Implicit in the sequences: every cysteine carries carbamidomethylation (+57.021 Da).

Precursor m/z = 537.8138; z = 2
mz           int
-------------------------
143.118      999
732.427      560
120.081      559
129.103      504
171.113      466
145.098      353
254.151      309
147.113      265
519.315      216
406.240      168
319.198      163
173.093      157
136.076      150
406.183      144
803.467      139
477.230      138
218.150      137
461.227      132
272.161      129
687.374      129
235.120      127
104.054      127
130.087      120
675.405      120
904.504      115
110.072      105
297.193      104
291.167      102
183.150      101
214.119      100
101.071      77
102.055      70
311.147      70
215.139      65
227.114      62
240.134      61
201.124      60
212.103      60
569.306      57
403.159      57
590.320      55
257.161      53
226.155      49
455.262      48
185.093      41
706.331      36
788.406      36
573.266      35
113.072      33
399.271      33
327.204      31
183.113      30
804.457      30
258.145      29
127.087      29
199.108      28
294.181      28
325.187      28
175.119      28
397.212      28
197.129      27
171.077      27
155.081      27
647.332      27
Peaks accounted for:
147.113: y1
218.150: y2
319.198: y3
519.315: y5
675.405: y7
732.427: y8
803.467: y9
904.504: y10
171.113: b2
272.161: b3
129.103: y1-H2O
130.087: y1-NH3
201.124: y2-NH3
254.151: b3-H2O
325.187: b4-H2O
143.118: a2
145.098: int(TA-CO)
155.081: int(TA-H2O)
173.093: int(TA)
197.129: int(LT-H2O)
214.119: int(GGV)
215.139: int(LT)
327.204: int(GGVL)
Match: GLTAGGVLSTAK (confidence 99%)
PTMs: none
Theoretical neutral mass: 1073.6081 Da
Precursor mass error: +4.6 ppm
Bond coverage: 8 of 11
Source protein: Glycoside hydrolase family 3 N-terminal domain-containing protein (HMPREF9195_02021, A0AA87NL36)
Position in protein: 164-175
Measured neutral mass: 1073.613 Da
Residues the ladder does not order: G1-L2, G6-V7, L8-S9

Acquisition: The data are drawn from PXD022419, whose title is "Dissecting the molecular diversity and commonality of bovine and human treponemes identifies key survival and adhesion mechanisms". Proteolysis: trypsin. For these measurements the instrument was Q Exactive.